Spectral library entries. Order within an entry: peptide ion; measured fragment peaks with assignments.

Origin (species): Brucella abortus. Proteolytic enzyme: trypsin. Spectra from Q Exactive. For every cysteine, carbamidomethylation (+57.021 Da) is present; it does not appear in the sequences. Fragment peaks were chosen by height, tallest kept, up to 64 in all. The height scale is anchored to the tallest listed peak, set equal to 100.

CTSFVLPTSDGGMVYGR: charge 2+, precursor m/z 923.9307
120.081 3 F immonium
133.043 5 a1
171.077 3
175.120 3 y1
189.069 2 internal GM
211.098 3
232.140 1 y2
234.091 5 a2
235.108 3 internal SF
244.076 3 b2-H2O
246.090 2 internal GGM
247.145 2 internal FV
262.086 11 b2
274.122 1
313.097 3
316.166 2 internal SFV-H2O
318.145 3 internal TSF-H2O
331.107 14 b3-H2O
334.178 6 internal SFV
336.154 3 internal TSF
349.119 7 b3
359.174 2
395.204 3 y3
435.224 4 internal TSFV
450.181 3
468.191 5 a4
478.176 11 b4-H2O
486.237 3
496.185 5 b4
501.279 4
504.248 2
548.308 2
562.290 1
564.251 1
567.258 5 a5
570.262 4 y11 2+
577.243 3 b5-H2O
595.254 7 b5
599.317 1
613.799 1
663.323 1
729.370 3
739.358 20 y7
786.396 10
854.389 2 y8
868.428 1
901.417 3
941.412 3 y9
972.456 4
981.500 2
1042.460 4 y10
1121.503 4 y11-H2O
1122.490 4 y11-NH3
1123.547 4
1130.526 4
1139.517 100 y11
1226.575 1
1229.589 2
1235.587 1 y12-NH3
1252.602 34 y12
1339.647 2
1351.669 11 y13
1498.729 4 y14
1585.754 4 y15
Confidence in the match: 99%

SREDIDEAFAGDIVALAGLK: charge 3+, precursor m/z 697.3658
120.081 100 F immonium
121.774 4
129.103 5 y1-H2O
143.118 6
147.108 14
167.056 15
191.119 15
212.104 13
221.084 24
225.043 39
237.123 8
239.095 68
244.095 5 internal AGD
265.119 6
295.103 31
299.063 26
313.115 8
317.219 8 y3
369.122 21
388.255 16 y4
422.241 7
456.246 6
458.706 6 b8 2+
489.220 5
501.339 14 y5
572.377 35 y6
586.359 6
671.449 35 y7
699.444 5
716.321 21 b6
784.532 15 y8
803.303 6
845.361 50 b7
858.455 6
888.406 6 a8
899.555 16 y9
900.545 5
916.402 91 b8
918.393 7
956.580 70 y10
985.570 7
1027.609 28 y11
1035.465 14
1063.473 27 b9
1064.461 14
1306.564 26 b12
1307.537 13
Confidence in the match: 99%

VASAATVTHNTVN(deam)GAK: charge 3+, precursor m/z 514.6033
129.103 10 y1-H2O
130.087 4 y1-NH3
131.082 8
136.076 20
143.118 39 a2
147.113 14 y1
159.077 14
171.113 23 b2
173.129 3
175.119 20
200.139 4 y2-H2O
211.425 14
212.102 10 internal ASA-H2O
213.098 3
214.119 3
218.150 4 y2
228.136 3
230.113 11 internal ASA
239.114 3
251.102 3
258.144 3 b3
275.172 18 y3
313.150 11
331.162 3 internal SAAT
358.174 67
390.200 34 y4
412.217 5
421.211 4 y8 2+
449.725 10
454.244 100
455.236 20
471.737 10 y9 2+
496.263 82
504.771 3
521.268 5 y10 2+
535.264 3
553.271 3
562.790 3 y11-H2O 2+
571.791 9 y11 2+
585.314 3
590.314 4 y6
598.304 3 y12-H2O 2+
604.305 7
607.312 10 y12 2+
642.830 3 y13 2+
643.335 3 y13 2+ M+1
686.348 9 y14 2+
687.341 3 y7-NH3
691.335 18
692.350 3
700.335 8
701.330 3
704.361 17 y7
813.414 3
841.421 18 y8
854.399 9
924.458 3 y9-H2O
925.437 3 y9-NH3
942.473 23 y9
943.463 10
982.497 3
1041.526 8 y10
1142.567 9 y11
1213.608 3 y12
Confidence in the match: 99%